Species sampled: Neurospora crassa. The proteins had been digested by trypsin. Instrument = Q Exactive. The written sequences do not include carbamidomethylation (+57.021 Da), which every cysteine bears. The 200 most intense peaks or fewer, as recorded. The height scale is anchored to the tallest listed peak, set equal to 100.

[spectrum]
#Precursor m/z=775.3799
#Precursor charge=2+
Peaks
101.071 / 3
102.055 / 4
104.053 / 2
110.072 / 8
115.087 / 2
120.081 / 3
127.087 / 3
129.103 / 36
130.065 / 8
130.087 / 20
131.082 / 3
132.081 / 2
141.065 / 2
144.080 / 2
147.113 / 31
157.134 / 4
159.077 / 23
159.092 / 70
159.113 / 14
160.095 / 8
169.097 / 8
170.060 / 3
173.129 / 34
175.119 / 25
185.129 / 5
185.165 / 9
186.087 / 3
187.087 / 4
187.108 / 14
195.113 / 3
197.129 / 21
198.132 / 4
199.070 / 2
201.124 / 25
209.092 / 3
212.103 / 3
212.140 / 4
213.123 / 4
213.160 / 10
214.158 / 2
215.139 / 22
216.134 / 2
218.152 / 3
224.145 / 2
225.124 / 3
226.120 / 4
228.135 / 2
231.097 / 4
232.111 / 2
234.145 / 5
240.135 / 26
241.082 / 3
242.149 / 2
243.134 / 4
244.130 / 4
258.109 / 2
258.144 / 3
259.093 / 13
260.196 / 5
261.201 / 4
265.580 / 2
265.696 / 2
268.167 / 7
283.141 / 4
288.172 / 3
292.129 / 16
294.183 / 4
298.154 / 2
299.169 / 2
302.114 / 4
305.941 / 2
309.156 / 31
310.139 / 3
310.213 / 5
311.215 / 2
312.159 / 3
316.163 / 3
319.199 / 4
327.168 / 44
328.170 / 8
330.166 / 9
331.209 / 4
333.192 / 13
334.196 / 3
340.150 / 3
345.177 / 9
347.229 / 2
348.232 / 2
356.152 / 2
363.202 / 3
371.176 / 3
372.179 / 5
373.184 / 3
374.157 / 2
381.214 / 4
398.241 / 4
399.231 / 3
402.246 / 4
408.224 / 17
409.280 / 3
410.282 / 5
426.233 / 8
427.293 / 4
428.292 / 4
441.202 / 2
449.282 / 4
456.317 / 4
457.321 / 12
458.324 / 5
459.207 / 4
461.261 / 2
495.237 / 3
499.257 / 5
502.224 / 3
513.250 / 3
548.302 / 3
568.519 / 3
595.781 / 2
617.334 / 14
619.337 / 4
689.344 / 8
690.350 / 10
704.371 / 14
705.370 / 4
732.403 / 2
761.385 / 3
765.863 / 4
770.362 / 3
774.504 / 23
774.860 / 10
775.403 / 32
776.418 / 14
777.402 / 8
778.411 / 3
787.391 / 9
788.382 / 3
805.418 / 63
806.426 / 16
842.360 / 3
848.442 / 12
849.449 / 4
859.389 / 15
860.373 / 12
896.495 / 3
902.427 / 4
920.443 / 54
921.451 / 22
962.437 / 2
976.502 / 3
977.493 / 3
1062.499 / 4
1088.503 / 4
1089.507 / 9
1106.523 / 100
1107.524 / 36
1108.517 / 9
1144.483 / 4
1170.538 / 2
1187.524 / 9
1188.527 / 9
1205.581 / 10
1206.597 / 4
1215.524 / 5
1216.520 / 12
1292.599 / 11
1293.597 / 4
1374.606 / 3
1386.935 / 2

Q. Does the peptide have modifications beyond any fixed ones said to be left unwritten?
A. No, none.

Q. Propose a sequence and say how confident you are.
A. GTVSVWDTSTNAGVR
Estimated probability: 99%

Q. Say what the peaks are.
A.
1106.523,y10
159.092,imm(W)
805.418,y8
920.443,y9
327.168,b4-H2O
1107.524,y10 iso1
173.129,TV-CO internal
240.135,b3-H2O
175.119,y1
201.124,TV internal
159.077,b2
921.451,y9 iso1
806.426,y8 iso1
187.108,VS internal
704.371,y7
617.334,y6
159.113,VS-CO internal
1205.581,y11
345.177,b4
1089.507,y10-NH3
169.097,VS-H2O internal
426.233,b5-H2O
160.095,imm(W) iso1
328.170,b4-H2O iso1
499.257,y5-NH3
1088.503,y10-H2O
902.427,y9-H2O
705.370,y7 iso1
331.209,y3
302.114,WD internal
402.246,y4
131.082,a2
258.144,b3
788.382,y8-NH3
186.087,NA internal
373.184,SVW internal
141.065,b2-H2O
228.135,AGV internal

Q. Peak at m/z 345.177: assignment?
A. The peak at m/z 345.177 is b4: the first 4 residues (GTVS), charge 1+.